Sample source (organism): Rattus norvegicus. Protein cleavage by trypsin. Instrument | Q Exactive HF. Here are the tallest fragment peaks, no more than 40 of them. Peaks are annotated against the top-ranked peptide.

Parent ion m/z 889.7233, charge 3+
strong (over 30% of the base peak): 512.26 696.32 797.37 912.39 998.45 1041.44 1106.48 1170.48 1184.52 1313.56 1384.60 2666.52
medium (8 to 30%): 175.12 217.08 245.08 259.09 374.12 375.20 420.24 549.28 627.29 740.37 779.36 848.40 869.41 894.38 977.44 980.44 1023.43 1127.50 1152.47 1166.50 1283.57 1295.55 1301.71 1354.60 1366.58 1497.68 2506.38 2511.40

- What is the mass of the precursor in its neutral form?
  2666.148 Da, the result of (m/z minus 1.00728) times 3.

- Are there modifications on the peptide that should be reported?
  Yes, record a TMTpro tag on the N-terminus and oxidation on M3.

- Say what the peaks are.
  175.12 (y(1) +R); 375.20 (y(3) +AE); 512.26 (y(4) +H); 627.29 (y(5) +D); 740.37 (y(6) +I); 869.41 (y(7) +E); 998.45 (y(8) +E); 1127.50 (y(9) +E); 1184.52 (y(10) +G); 1313.56 (y(11) +E); 1384.60 (y(12) +A); 1497.68 (y(13) +L); 420.24 (b(1) +[TMTpro]-D); 549.28 (b(2) +E); 696.32 (b(3) +M[Oxidation]); 797.37 (b(4) +T); 912.39 (b(5) +D); 1041.44 (b(6) +E); 1170.48 (b(7) +E); 1283.57 (b(8) +L); 1354.60 (b(9) +A); 980.44 (y(8)-H2O); 1166.50 (y(10)-H2O); 1295.55 (y(11)-H2O); 1366.58 (y(12)-H2O); 779.36 (b(4)-H2O); 848.40 (b(5)-CH4SO); 894.38 (b(5)-H2O); 977.44 (b(6)-CH4SO); 1023.43 (b(6)-H2O); 1106.48 (b(7)-CH4SO); 1152.47 (b(7)-H2O); 217.08 (internal-TD); 245.08 (internal-DE); 259.09 (internal-EE); 374.12 (internal-DEE)

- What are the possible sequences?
  1. [TMTpro]-DEM[Oxidation]TDEELAEGEEEIDHAER: 99%

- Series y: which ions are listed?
  y1, y3, y4, y5, y6, y7, y8, y9, y10, y11, y12 and y13.

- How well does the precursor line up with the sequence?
  The calculated m/z comes out at 889.7227, for an error of +0.7 ppm.

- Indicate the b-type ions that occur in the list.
  b1, b2, b3, b4, b5, b6, b7, b8 and b9.